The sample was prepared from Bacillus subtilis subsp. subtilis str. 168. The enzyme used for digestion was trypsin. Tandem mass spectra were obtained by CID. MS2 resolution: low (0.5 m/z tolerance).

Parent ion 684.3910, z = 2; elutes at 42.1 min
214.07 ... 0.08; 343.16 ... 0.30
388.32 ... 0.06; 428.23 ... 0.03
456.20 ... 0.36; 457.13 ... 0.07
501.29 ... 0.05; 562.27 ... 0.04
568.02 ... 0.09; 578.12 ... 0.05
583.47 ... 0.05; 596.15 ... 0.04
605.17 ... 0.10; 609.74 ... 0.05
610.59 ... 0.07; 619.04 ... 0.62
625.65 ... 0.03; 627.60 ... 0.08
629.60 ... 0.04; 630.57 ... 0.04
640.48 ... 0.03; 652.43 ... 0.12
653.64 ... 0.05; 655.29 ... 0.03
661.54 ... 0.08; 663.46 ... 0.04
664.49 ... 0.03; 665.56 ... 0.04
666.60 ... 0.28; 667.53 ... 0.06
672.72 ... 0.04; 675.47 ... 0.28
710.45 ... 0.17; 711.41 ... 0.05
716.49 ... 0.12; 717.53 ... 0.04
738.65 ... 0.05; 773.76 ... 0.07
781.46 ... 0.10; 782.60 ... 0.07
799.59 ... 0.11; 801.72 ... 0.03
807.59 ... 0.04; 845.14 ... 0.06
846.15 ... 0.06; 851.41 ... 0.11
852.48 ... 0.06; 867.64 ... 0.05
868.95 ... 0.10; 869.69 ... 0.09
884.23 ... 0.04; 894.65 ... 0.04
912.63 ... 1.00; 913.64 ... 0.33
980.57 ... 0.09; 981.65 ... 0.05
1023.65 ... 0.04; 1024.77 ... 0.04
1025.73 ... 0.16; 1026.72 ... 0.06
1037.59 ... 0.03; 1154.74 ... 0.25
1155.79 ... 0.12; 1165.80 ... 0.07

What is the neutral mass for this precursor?
Mass (neutral) 1366.767 Da, computed as (m/z − 1.00728) × 2.

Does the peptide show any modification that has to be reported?
Negative.

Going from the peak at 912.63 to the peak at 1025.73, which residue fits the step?
A difference of 113.10 is observed; it matches leucine or isoleucine (L/I), residue mass 113.08.

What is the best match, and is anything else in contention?
NVEIPVSQLGKAL
Conf.: 0.99

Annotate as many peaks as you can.
- b2, 214.07
- b3, 343.16
- y4, 388.32
- a4, 428.23
- b4, 456.20
- b4 iso1, 457.13
- y5, 501.29
- b12^2, 619.04
- y12^2, 627.60
- y6, 629.60
- b6, 652.43
- p-18^2, 675.47
- y7, 716.49
- y7 iso1, 717.53
- b8, 867.64
- y9-18, 894.65
- y9, 912.63
- y9 iso1, 913.64
- b9, 980.57
- b9 iso1, 981.65
- y10, 1025.73
- y10 iso1, 1026.72
- b10, 1037.59
- y11, 1154.74
- y11 iso1, 1155.79
- b11, 1165.80